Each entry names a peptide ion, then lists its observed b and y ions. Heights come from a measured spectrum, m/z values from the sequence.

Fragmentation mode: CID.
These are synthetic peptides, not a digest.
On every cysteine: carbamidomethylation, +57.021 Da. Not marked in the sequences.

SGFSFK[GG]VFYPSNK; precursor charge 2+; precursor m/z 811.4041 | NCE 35
Mz: 1177.568 | RelativeIntensity: 1000 | id: b_9+
Mz: 445.241 | RelativeIntensity: 990 | id: y_4+
Mz: 608.304 | RelativeIntensity: 570 | id: y_5+
Mz: 755.372 | RelativeIntensity: 570 | id: y_6+
Mz: 1014.504 | RelativeIntensity: 480 | id: b_8+
Mz: 854.441 | RelativeIntensity: 390 | id: y_7+
Mz: 768.367 | RelativeIntensity: 300 | id: b_6+
Mz: 867.436 | RelativeIntensity: 280 | id: b_7+
Mz: 1096.579 | RelativeIntensity: 220 | id: y_8+
Mz: 665.843 | RelativeIntensity: 150 | id: y_10++
Mz: 427.724 | RelativeIntensity: 100 | id: y_7++
Mz: 739.377 | RelativeIntensity: 80 | id: y_11++
Mz: 1243.647 | RelativeIntensity: 80 | id: y_9+
Mz: 622.327 | RelativeIntensity: 70 | id: y_9++
Mz: 507.756 | RelativeIntensity: 60 | id: b_8++
Mz: 1330.679 | RelativeIntensity: 60 | id: y_10+
Mz: 348.188 | RelativeIntensity: 50 | id: y_3+
Mz: 261.156 | RelativeIntensity: 40 | id: y_2+
Mz: 526.230 | RelativeIntensity: 40 | id: b_5+
Mz: 1475.695 | RelativeIntensity: 40 | id: b_12+
Mz: 1274.620 | RelativeIntensity: 30 | id: b_10+
Mz: 379.161 | RelativeIntensity: 20 | id: b_4+
Mz: 548.793 | RelativeIntensity: 20 | id: y_8++
Mz: 738.351 | RelativeIntensity: 20 | id: b_12++
Mz: 767.888 | RelativeIntensity: 20 | id: y_12++
Mz: 1361.652 | RelativeIntensity: 20 | id: b_11+
Mz: 292.129 | RelativeIntensity: 10 | id: b_3+
Mz: 681.330 | RelativeIntensity: 10 | id: b_11++

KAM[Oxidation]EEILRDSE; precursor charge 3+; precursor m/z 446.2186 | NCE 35
Mz: 595.298 | RelativeIntensity: 1000 | id: b_10++
Mz: 619.305 | RelativeIntensity: 909 | id: y_5+
Mz: 605.260 | RelativeIntensity: 766 | id: b_5+
Mz: 359.676 | RelativeIntensity: 428 | id: b_6++
Mz: 506.221 | RelativeIntensity: 428 | id: y_4+
Mz: 718.344 | RelativeIntensity: 364 | id: b_6+
Mz: 494.268 | RelativeIntensity: 325 | id: b_8++
Mz: 416.218 | RelativeIntensity: 312 | id: b_7++
Mz: 310.156 | RelativeIntensity: 286 | id: y_5++
Mz: 303.134 | RelativeIntensity: 221 | id: b_5++
Mz: 148.060 | RelativeIntensity: 182 | id: y_1+
Mz: 551.782 | RelativeIntensity: 182 | id: b_9++
Mz: 366.698 | RelativeIntensity: 130 | id: y_6++
Mz: 431.219 | RelativeIntensity: 130 | id: y_7++
Mz: 732.389 | RelativeIntensity: 117 | id: y_6+
Mz: 350.119 | RelativeIntensity: 91 | id: y_3+
Mz: 347.175 | RelativeIntensity: 52 | id: b_3+
Mz: 476.217 | RelativeIntensity: 52 | id: b_4+
Mz: 200.139 | RelativeIntensity: 26 | id: b_2+
Mz: 235.092 | RelativeIntensity: 26 | id: y_2+
Mz: 569.258 | RelativeIntensity: 13 | id: y_9++

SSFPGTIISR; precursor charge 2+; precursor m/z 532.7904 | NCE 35
Mz: 743.441 | RelativeIntensity: 1000 | id: y_7+
Mz: 445.758 | RelativeIntensity: 770 | id: y_8++
Mz: 372.224 | RelativeIntensity: 450 | id: y_7++
Mz: 322.140 | RelativeIntensity: 90 | id: b_3+
Mz: 375.235 | RelativeIntensity: 70 | id: y_3+
Mz: 646.388 | RelativeIntensity: 70 | id: y_6+
Mz: 890.509 | RelativeIntensity: 60 | id: y_8+
Mz: 488.319 | RelativeIntensity: 50 | id: y_4+
Mz: 489.274 | RelativeIntensity: 40 | id: y_9++
Mz: 175.119 | RelativeIntensity: 30 | id: y_1+
Mz: 262.151 | RelativeIntensity: 30 | id: y_2+
Mz: 419.193 | RelativeIntensity: 30 | id: b_4+
Mz: 690.346 | RelativeIntensity: 30 | id: b_7+
Mz: 577.262 | RelativeIntensity: 20 | id: b_6+
Mz: 589.367 | RelativeIntensity: 20 | id: y_5+
Mz: 803.430 | RelativeIntensity: 20 | id: b_8+
Mz: 476.214 | RelativeIntensity: 10 | id: b_5+

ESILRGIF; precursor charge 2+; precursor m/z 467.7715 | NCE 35
Mz: 166.086 | RelativeIntensity: 1000 | id: y_1+
Mz: 769.457 | RelativeIntensity: 420 | id: b_7+
Mz: 492.293 | RelativeIntensity: 380 | id: y_4+
Mz: 605.377 | RelativeIntensity: 280 | id: y_5+
Mz: 385.232 | RelativeIntensity: 140 | id: b_7++
Mz: 336.192 | RelativeIntensity: 120 | id: y_3+
Mz: 718.461 | RelativeIntensity: 100 | id: y_6+
Mz: 599.351 | RelativeIntensity: 80 | id: b_5+
Mz: 359.734 | RelativeIntensity: 60 | id: y_6++
Mz: 217.082 | RelativeIntensity: 40 | id: b_2+
Mz: 279.170 | RelativeIntensity: 40 | id: y_2+
Mz: 330.166 | RelativeIntensity: 40 | id: b_3+
Mz: 443.250 | RelativeIntensity: 40 | id: b_4+
Mz: 300.179 | RelativeIntensity: 20 | id: b_5++
Mz: 656.373 | RelativeIntensity: 20 | id: b_6+